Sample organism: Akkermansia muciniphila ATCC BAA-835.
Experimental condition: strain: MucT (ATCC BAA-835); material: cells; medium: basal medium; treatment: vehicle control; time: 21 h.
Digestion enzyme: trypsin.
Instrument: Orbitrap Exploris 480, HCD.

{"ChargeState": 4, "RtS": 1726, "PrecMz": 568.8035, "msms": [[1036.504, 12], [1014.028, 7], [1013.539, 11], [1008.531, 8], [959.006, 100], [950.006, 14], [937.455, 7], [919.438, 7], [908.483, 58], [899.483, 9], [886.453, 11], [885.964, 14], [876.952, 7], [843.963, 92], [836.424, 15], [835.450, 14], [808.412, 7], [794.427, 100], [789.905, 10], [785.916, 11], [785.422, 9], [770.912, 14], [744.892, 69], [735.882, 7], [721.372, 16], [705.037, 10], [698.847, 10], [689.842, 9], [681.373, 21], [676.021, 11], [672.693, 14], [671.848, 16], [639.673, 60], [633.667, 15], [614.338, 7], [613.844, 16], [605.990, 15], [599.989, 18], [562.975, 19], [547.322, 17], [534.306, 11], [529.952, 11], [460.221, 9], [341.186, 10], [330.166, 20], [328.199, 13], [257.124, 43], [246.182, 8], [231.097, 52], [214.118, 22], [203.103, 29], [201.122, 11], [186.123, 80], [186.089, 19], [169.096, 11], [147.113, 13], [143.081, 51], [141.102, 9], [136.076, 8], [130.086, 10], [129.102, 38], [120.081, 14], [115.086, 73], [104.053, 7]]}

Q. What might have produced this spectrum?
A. AANVTEVVFDRGGFKFCGKVK
Certainty: firm
Next best: none

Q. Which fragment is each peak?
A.
115.086,a2
120.081,F immonium
129.102,y1-H2O
130.086,y1-NH3
143.081,b2
147.113,y1
186.123,internal GK
201.122,internal VT
203.103,internal TE-CO
214.118,internal NV
231.097,internal TE
246.182,y2
257.124,b3
330.166,internal VTE
529.952,y14+++
534.306,y5
562.975,y15+++
605.990,y16+++
613.844,y11++
639.673,y17+++
672.693,y18+++
681.373,y6
735.882,y13-H2O++
744.892,y13++
785.422,y14-H2O++
785.916,y14-NH3++
794.427,y14++
835.450,y15-NH3++
843.963,y15++
899.483,y16-H2O++
908.483,y16++
950.006,y17-H2O++
959.006,y17++
1008.531,y18++

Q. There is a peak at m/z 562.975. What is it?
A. The peak at m/z 562.975 comes from y15+++, that is, the last 15 residues (VVFDRGGFKFCGKVK), charge 3+.

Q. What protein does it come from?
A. Large ribosomal subunit protein uL18 (rplR, B2UQM6), residues 87 to 107.